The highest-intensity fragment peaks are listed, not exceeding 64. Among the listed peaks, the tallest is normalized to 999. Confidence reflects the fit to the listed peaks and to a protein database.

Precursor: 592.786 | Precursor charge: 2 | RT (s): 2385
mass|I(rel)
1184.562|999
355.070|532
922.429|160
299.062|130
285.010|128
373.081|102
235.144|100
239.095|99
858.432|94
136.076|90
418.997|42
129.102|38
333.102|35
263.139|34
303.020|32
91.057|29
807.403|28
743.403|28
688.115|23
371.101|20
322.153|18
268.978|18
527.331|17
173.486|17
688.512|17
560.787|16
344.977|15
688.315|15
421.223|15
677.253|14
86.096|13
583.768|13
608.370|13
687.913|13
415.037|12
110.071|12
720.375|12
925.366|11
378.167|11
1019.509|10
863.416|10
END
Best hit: YVDSEGIVRM(+15.99) (0.99)
PTMs: oxidation on M10
Molecular formula: C50H81N13O18S
Calculated mass: 1183.5543 Da
Explained intensity: 55%
From protein: WD repeat and HMG-box DNA-binding protein 1 (WDHD1, O75717)
Protein positions: 640-649
Protein's organism: Homo sapiens
Precursor neutral mass: 1183.557 Da
Peaks accounted for: 86.10 L/I immonium | 136.08 Y immonium | 235.14 a2 | 263.14 b2 | 322.15 y2 | 378.17 b3 | 421.22 y3 | 527.33 y5-CH4SO | 560.79 parent-CH4SO²⁺ | 720.38 y6 | 743.40 y7-CH4SO | 807.40 y7 | 858.43 y8-CH4SO | 863.42 b8 | 922.43 y8 | 1019.51 b9 | 1184.56 parent

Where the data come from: The sample was obtained from Homo sapiens. Keep in mind that nobody digested this sample with a protease before measuring it. Mass spectrometer used: Orbitrap Fusion.